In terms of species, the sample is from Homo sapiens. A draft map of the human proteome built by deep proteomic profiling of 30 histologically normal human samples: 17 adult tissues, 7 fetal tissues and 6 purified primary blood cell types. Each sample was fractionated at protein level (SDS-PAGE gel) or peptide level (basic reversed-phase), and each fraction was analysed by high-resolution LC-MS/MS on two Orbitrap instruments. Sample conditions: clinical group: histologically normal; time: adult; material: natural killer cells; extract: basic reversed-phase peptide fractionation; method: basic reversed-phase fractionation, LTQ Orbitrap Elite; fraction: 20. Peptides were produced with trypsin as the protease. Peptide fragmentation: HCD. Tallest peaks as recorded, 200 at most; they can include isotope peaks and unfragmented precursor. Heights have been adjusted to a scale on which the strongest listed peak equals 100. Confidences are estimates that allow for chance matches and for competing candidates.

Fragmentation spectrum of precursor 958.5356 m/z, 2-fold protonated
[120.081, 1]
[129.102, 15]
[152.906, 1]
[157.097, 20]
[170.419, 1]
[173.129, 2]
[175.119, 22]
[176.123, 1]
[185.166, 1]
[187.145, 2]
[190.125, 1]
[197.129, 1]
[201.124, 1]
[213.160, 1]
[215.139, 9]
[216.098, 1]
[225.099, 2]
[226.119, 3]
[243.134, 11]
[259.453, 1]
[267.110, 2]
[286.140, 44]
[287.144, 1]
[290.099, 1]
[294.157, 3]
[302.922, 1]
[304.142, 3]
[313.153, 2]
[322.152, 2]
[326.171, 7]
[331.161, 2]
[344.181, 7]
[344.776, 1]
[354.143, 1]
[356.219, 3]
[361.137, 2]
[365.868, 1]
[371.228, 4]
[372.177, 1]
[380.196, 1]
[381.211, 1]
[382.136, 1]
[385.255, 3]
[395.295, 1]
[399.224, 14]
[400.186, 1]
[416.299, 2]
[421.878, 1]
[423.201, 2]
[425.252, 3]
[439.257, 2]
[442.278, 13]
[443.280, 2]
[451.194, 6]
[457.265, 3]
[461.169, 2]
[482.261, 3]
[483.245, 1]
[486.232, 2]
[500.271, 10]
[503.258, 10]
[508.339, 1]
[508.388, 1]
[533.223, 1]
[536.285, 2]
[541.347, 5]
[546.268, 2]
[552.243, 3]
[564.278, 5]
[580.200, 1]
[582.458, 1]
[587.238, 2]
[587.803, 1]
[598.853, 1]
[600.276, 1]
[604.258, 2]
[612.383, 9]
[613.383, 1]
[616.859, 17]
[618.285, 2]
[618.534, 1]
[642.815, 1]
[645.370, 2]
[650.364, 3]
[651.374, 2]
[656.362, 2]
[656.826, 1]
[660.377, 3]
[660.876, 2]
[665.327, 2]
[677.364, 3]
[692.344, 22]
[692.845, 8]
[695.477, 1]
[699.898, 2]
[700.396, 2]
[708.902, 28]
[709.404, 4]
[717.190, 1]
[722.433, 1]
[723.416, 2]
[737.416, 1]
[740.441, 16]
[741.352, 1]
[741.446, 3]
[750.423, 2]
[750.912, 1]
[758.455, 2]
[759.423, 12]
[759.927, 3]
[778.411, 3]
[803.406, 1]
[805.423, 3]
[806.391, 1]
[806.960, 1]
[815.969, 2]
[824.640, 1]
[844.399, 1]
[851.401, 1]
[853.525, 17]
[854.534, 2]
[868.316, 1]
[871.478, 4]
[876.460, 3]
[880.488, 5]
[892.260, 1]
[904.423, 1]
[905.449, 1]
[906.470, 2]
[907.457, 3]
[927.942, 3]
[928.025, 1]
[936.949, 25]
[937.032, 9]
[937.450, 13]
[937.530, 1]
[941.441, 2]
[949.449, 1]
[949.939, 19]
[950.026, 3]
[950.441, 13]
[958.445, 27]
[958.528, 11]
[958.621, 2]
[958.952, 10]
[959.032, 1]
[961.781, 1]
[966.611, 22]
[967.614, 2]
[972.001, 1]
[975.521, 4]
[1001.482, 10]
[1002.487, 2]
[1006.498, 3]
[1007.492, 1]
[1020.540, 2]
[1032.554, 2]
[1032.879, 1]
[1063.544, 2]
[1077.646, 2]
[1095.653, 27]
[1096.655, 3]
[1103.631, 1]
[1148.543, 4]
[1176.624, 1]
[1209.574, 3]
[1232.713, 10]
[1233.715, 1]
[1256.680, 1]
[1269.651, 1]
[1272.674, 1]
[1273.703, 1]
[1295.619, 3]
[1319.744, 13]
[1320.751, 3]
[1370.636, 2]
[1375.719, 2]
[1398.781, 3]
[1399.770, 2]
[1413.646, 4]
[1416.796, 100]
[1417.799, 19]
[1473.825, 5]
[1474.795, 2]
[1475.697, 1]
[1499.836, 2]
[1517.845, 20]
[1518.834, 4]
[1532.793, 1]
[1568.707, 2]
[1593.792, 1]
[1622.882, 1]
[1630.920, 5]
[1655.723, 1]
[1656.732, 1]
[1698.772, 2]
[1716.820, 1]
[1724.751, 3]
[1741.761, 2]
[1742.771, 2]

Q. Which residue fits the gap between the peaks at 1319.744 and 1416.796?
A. The spacing comes out at 97.052. That corresponds to proline (P), residue mass 97.053.

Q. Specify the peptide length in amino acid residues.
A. The peptide is 17 residues long.

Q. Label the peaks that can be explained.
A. 175.119 (y1 +R) | 385.255 (y3 +PL) | 442.278 (y4 +G) | 541.347 (y5 +V) | 612.383 (y6 +A) | 740.441 (y7 +Q) | 853.525 (y8 +I) | 966.611 (y9 +L) | 1095.653 (y10 +E) | 1232.713 (y11 +H) | 616.859 (y11^2+) | 1319.744 (y12 +S) | 660.377 (y12^2+) | 1416.796 (y13 +P) | 708.902 (y13^2+) | 1517.845 (y14 +T) | 759.423 (y14^2+) | 1630.920 (y15 +I) | 815.969 (y15^2+) | 880.488 (y16^2+ +E) | 157.097 (b1 +[+43.0058]-I) | 286.140 (b2 +E) | 399.224 (b3 +I) | 500.271 (b4 +T) | 1063.544 (b9) | 1176.624 (b10 +I) | 1375.719 (b12 +QA) | 1474.795 (b13 +V) | 871.478 (b16^2+ +GPL) | 425.252 (y4-17) | 723.416 (y7-17) | 1077.646 (y10-18) | 1398.781 (y13-18) | 699.898 (y13-18^2+) | 1499.836 (y14-18) | 750.423 (y14-18^2+) | 750.912 (y14-17^2+) | 806.960 (y15-18^2+) | 381.211 (b3-18) | 482.261 (b4-18) | 803.406 (b7-18) | 129.102 (a1) | 371.228 (a3) | 950.026 (p-17^2+) | 958.528 (p^2+) | 187.145 (int(IT-28)) | 197.129 (int(IT-18)) | 215.139 (int(IT)) | 225.099 (int(SH)) | 243.134 (int(EI)) | 267.110 (int(HE)) | 304.142 (int(PSH-18)) | 322.152 (int(PSH)) | 326.171 (int(EIT-18)) | 344.181 (int(EIT)) | 354.143 (int(SHE)) | 356.219 (int(ELI)) | 380.196 (int(HEL)) | 423.201 (int(TPSH)) | 451.194 (int(PSHE)) | 564.278 (int(PSHEL)) | 677.364 (int(PSHELI)) | 176.123 (y1 isotope) | 287.144 (b2 isotope) | 443.280 (y4 isotope) | 613.383 (y6 isotope) | 660.876 (y12^2+ isotope) | 700.396 (y13-18^2+ isotope) | 709.404 (y13^2+ isotope) | 741.446 (y7 isotope) | 759.927 (y14^2+ isotope) | 854.534 (y8 isotope) | 959.032 (p^2+ isotope) | 967.614 (y9 isotope) | 1096.655 (y10 isotope) | 1233.715 (y11 isotope) | 1320.751 (y12 isotope) | 1417.799 (y13 isotope)

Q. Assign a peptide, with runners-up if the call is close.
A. [+43.0058]-IEITPSHELIQAVGPLR (near certain)